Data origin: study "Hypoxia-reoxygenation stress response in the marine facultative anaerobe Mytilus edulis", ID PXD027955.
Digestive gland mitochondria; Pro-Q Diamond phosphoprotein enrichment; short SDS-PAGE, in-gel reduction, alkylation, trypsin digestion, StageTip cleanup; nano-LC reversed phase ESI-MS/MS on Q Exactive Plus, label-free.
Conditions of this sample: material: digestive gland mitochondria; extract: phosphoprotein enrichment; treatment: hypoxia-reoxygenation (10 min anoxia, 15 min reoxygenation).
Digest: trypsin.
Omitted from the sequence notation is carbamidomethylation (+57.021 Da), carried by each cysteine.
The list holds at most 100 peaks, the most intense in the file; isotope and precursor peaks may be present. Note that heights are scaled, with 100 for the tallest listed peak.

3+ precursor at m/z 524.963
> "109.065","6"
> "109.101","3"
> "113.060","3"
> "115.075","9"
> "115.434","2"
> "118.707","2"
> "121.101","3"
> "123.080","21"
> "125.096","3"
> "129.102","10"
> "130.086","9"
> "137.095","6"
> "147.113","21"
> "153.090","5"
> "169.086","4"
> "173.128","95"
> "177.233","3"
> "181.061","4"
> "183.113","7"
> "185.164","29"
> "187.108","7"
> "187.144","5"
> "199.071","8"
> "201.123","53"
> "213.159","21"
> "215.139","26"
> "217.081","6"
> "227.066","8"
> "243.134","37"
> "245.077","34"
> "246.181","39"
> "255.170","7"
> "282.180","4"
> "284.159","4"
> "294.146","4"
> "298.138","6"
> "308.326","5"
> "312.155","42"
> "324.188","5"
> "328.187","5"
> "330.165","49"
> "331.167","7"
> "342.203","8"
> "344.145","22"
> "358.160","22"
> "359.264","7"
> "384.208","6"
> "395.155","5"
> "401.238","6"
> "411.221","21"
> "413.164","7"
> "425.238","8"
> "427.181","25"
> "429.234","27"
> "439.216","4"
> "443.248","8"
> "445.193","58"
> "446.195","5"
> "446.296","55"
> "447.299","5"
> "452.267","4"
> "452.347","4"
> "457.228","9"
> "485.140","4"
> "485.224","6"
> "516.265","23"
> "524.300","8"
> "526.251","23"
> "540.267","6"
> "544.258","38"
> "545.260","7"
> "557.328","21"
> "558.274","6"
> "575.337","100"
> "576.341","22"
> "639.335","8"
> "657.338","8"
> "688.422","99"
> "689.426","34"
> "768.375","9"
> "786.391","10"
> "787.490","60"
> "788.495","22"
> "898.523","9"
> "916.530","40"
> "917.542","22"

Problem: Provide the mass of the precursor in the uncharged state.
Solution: Evaluating 3 × (m/z − 1.00728) gives 1571.867 Da.

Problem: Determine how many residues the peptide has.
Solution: Its length is 14 residues.

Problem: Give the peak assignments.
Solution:
147.113: y1 +K
246.181: y2 +V
359.264: y3 +L
446.296: y4 +S
575.337: y5 +E
688.422: y6 +I
787.490: y7 +V
916.530: y8 +E
201.123: b2 +SL
330.165: b3 +E
445.193: b4 +D
544.258: b5 +V
657.338: b6 +L
786.391: b7 +E
129.102: y1-H2O
130.086: y1-NH3
215.139: y4-NH3^2
557.328: y5-H2O
898.523: y8-H2O
183.113: b2-H2O
312.155: b3-H2O
427.181: b4-H2O
639.335: b6-H2O
768.375: b7-H2O
173.128: a2
516.265: a5
185.164: int. VL-CO
199.071: int. ES-H2O
213.159: int. VL
217.081: int. ES
227.066: int. ED-H2O
243.134: int. LE
245.077: int. ED
328.187: int. DVL
342.203: int. VLE
344.145: int. EDV
358.160: int. LED
429.234: int. VIES
443.248: int. IESL
457.228: int. LEDV
331.167: b3 M+1
446.195: b4 M+1
447.299: y4 M+1
545.260: b5 M+1
576.341: y5 M+1
689.426: y6 M+1
788.495: y7 M+1

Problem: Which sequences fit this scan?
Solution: SLEDVLEVIESLVK [near certain, 99%]